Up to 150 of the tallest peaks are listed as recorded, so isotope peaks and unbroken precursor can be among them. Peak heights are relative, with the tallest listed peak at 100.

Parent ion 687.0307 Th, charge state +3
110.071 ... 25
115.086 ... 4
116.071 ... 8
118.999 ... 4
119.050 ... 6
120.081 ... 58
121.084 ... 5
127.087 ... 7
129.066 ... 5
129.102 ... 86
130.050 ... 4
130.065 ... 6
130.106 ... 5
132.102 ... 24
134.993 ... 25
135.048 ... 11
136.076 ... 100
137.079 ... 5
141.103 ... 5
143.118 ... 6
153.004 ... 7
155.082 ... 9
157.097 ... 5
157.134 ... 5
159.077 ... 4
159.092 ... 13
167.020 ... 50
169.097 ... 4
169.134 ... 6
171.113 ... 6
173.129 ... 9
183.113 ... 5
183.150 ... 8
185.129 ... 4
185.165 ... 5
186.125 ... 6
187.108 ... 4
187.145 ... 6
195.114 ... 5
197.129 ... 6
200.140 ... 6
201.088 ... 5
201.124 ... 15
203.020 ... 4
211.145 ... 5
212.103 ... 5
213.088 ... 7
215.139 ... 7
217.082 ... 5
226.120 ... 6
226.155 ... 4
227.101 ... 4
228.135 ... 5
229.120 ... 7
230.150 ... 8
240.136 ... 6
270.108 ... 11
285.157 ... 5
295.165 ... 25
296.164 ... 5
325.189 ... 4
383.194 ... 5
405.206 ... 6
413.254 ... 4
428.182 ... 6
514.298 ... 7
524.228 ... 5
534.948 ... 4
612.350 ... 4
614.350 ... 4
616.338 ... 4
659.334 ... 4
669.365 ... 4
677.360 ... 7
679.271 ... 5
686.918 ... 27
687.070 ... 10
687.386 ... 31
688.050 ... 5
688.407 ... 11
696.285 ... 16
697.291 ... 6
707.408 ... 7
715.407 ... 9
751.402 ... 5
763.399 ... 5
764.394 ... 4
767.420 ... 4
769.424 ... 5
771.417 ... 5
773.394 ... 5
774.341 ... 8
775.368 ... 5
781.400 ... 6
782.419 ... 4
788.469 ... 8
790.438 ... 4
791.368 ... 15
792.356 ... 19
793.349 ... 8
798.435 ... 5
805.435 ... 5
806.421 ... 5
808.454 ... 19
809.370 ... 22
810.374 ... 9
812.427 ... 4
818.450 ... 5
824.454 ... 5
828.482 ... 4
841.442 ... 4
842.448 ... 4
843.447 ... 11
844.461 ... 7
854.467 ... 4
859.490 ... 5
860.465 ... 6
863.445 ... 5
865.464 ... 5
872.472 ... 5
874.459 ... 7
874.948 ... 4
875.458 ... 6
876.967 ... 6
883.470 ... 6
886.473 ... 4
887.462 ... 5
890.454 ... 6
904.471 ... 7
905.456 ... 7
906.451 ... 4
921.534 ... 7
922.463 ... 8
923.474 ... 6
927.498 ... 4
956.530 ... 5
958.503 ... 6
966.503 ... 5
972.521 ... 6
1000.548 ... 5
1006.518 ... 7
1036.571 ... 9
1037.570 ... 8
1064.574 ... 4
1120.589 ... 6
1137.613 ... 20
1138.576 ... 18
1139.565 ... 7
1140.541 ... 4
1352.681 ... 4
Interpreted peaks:
immonium Y 136.076
y2 295.165
y1 132.102
b9 809.370
y10 1137.613
y7 808.454
b9-NH3 792.356
b8 696.285
b9-H2O 791.368
b3 270.108
b9 isotope 810.374
y9 1036.571
b2 155.082
b10 922.463
y9 isotope 1037.570
b18-NH3++ 874.459
y6 707.408
y8 921.534
a2 127.087
b10 isotope 923.474
y10-NH3 1120.589
b8 isotope 697.291
b5 428.182
int(GVQ) 285.157
immonium Y isotope 137.079
b8-NH3 679.271
int(PNI) 325.189
b14 1352.681
y17-H2O++ 886.473
y7-H2O 790.438
Proposed peptide: GPDGTGPNILTDITKGVQYL (very high, 99%)
Modified residues: none
Chemical formula: C91H147N23O31
Calculated monoisotopic mass: 2058.0633 Da
Precursor error: +3.4 ppm
Share of listed intensity explained: 29%
Bonds covered: 12 of 19
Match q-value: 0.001
Protein: Elongation factor 2 (EEF2, P13639)
Protein positions: 653-672
Measured neutral mass: 2058.070 Da

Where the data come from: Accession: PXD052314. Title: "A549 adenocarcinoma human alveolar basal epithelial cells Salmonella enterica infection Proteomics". Species in the dataset: Escherichia coli and Homo sapiens. The sample: strain: A549; material: cells. The peptides were analyzed without enzymatic digestion. Note that the data were acquired on Orbitrap Exploris 480 with HCD fragmentation.